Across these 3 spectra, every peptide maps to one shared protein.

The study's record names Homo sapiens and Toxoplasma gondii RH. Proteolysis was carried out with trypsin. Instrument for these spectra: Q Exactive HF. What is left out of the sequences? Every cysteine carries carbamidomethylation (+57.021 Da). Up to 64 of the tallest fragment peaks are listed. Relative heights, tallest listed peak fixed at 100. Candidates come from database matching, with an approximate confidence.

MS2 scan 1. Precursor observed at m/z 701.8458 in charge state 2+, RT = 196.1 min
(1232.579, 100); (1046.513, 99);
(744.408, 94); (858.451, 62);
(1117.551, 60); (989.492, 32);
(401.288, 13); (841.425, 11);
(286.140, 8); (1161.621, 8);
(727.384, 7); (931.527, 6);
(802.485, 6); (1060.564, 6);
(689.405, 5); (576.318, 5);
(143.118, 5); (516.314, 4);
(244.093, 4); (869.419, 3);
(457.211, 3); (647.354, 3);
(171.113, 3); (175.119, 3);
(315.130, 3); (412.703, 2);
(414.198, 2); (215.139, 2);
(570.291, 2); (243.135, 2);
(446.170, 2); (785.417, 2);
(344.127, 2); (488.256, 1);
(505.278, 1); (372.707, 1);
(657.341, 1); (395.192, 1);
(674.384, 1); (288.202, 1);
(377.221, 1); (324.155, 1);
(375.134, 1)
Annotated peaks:
175.12	y1 +R
288.20	y2 +L
401.29	y3 +L
516.31	y4 +D
647.35	y5 +M
744.41	y6 +P
372.71	y6²⁺
858.45	y7 +N
989.49	y8 +M
1046.51	y9 +G
1117.55	y10 +A
1232.58	y11 +D
171.11	b2 +AV
286.14	b3 +D
414.20	b5 +AG
727.38	y6-NH3
841.43	y7-NH3
143.12	a2
244.09	int(DAG)
344.13	int(PMD)
375.13	int(DAGM)
457.21	int(PMDL)
Best candidate: AVDAGMNPMDLLR, 99%

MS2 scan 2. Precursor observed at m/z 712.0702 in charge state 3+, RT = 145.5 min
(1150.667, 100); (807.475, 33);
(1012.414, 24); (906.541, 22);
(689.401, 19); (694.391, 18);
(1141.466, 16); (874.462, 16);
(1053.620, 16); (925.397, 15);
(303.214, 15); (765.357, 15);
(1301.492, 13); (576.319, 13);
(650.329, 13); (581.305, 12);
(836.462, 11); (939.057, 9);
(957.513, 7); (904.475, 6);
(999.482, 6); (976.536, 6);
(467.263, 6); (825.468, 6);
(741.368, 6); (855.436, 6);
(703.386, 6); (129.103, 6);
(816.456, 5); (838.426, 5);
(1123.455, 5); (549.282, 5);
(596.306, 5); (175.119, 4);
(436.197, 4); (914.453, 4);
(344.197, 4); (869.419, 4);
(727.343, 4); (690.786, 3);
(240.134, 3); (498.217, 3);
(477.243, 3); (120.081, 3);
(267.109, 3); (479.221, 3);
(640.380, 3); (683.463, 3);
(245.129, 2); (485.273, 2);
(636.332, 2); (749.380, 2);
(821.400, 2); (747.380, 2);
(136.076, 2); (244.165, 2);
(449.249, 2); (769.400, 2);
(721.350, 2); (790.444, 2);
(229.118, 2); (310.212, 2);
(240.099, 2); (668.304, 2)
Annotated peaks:
175.12	y1 +R
303.21	y2 +K
581.31	y4 +YD
694.39	y5 +L
807.48	y6 +L
906.54	y7 +V
1053.62	y8 +F
1150.67	y9 +P
825.47	y13²⁺
939.06	y15²⁺ +KV
485.27	b4
790.44	y6-NH3
816.46	y13-H2O²⁺
240.10	b2-H2O
467.26	b4-H2O
596.31	b5-H2O
838.43	b7-H2O
229.12	int(VE)
245.13	int(PF)
344.20	int(PFV)
120.08	imm F
136.08	imm Y
Best candidate: EQKVELEKPFVLLYDKR, 99%
Probable co-eluting peptide: HEPLVLFCESCDTLTCR, 3+, precursor 712.99. Ions: b2 267.11, y3 436.20, b4 477.24, y4 549.28, b5 576.32, y5 650.33, b6 689.40, y6 765.36, b7 836.46, y8 1012.41, y9 1141.47, y10 1301.49

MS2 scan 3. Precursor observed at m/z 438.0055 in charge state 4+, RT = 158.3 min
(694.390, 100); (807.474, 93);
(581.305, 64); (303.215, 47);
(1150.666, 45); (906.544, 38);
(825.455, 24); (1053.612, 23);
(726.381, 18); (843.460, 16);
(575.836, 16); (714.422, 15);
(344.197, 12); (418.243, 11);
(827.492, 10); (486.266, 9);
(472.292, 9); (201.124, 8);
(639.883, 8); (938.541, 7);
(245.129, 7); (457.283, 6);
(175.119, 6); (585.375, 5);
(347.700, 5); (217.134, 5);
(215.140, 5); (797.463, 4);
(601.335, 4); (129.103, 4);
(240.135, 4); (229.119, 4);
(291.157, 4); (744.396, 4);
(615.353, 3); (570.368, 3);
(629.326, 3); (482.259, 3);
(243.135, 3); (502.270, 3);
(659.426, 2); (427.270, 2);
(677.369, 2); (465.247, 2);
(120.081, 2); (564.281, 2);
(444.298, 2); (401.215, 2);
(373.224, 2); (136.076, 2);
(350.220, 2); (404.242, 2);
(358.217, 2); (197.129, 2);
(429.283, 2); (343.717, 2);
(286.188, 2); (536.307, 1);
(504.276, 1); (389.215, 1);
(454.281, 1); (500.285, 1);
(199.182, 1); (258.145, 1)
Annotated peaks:
175.12	y1 +R
303.22	y2 +K
418.24	y3 +D
581.31	y4 +Y
291.16	y4²⁺
694.39	y5 +L
347.70	y5²⁺
807.47	y6 +L
404.24	y6²⁺
906.54	y7 +V
1053.61	y8 +F
1150.67	y9 +P
575.84	y9²⁺
639.88	y10²⁺ +K
229.12	b2 +VE
843.46	b7
286.19	y2-NH3
401.22	y3-NH3
564.28	y4-NH3
677.37	y5-NH3
201.12	a2
215.14	int(EL-CO)
217.13	int(PF-CO)
240.14	int(EK-H2O)
243.14	int(EL)
245.13	int(PF)
258.15	int(EK)
344.20	int(PFV)
373.22	int(KPF)
457.28	int(PFVL)
472.29	int(KPFV)
502.27	int(EKPF)
570.37	int(PFVLL)
120.08	imm F
136.08	imm Y
Best candidate: VELEKPFVLLYDKR, 99%

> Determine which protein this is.
Heat shock protein 60 (BN1205_004250, B9PPQ1, Toxoplasma gondii).

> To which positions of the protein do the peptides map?
AVDAGMNPMDLLR (128-140), EQKVELEKPFVLLYDKR (232-248), VELEKPFVLLYDKR (235-248).

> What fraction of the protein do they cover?
The covered part amounts to 30 of 575 residues (5%).